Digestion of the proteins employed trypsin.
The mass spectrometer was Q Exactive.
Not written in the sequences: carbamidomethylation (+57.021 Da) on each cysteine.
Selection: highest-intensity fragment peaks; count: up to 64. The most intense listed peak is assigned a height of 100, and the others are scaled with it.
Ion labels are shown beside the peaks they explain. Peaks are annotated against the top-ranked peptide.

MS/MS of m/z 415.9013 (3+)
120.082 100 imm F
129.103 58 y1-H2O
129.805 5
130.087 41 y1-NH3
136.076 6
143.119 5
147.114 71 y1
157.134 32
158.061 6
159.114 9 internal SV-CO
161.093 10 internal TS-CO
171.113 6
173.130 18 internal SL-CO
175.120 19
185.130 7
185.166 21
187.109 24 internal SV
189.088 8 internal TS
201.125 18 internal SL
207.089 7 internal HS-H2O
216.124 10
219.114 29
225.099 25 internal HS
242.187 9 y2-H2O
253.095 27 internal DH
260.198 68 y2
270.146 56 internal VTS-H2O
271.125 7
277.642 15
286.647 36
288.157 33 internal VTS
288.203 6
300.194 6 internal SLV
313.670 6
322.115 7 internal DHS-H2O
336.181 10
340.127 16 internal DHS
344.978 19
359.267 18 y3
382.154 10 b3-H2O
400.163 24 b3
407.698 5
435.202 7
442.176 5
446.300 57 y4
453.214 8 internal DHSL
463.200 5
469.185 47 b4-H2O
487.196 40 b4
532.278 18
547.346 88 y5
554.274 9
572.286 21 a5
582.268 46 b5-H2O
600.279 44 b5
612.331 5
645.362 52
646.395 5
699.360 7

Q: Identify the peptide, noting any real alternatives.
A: FDHSLVTSVLK
How sure: almost certain

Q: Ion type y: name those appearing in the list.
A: y1, y2, y3, y4 and y5.

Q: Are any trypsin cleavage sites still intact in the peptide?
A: There are none.

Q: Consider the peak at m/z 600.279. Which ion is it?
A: m/z 600.279 = b5; the first 5 residues (FDHSL), charge 1+.